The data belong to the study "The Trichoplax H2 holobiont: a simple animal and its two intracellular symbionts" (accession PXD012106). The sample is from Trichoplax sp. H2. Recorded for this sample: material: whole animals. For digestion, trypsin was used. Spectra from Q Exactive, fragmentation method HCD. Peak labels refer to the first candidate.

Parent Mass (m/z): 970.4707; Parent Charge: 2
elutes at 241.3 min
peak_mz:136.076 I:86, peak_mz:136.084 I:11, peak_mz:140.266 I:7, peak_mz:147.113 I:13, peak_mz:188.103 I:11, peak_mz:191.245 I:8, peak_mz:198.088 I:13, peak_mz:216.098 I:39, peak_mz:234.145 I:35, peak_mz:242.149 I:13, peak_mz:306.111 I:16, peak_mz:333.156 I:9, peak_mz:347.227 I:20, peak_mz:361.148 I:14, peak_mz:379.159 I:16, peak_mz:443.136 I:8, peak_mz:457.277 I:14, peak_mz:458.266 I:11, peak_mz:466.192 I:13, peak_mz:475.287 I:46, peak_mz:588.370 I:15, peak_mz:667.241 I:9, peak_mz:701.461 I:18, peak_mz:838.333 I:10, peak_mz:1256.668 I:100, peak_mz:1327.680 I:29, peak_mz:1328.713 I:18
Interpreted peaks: 136.076 -> imm(Y) | 147.113 -> y1 | 188.103 -> a2 | 198.088 -> b2-H2O | 216.098 -> b2 | 234.145 -> y2 | 242.149 -> internal IQ | 306.111 -> internal SM(+15.99)A | 347.227 -> y3 | 361.148 -> b3-H2O | 379.159 -> b3 | 443.136 -> internal PDDD | 457.277 -> y4-H2O | 466.192 -> b4 | 475.287 -> y4 | 588.370 -> y5 | 667.241 -> b6-NH3 | 701.461 -> y6 | 1256.668 -> y11
Possible identities:
  NTYSM(+15.99)APDDDILIQISK (high)
PTMs: oxidation on M5
Calculated mass: 1938.9245 Da
Matched intensity: 83%
Bond coverage: 10 of 16
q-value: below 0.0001
From protein: Peptidase M14 domain-containing protein (TRIADDRAFT_32385, B3SAM1)
Position in protein: 215-231
Measured neutral mass: 1938.927 Da
Residues whose order the peaks leave open: N1-T2, M5-A6, P7-I11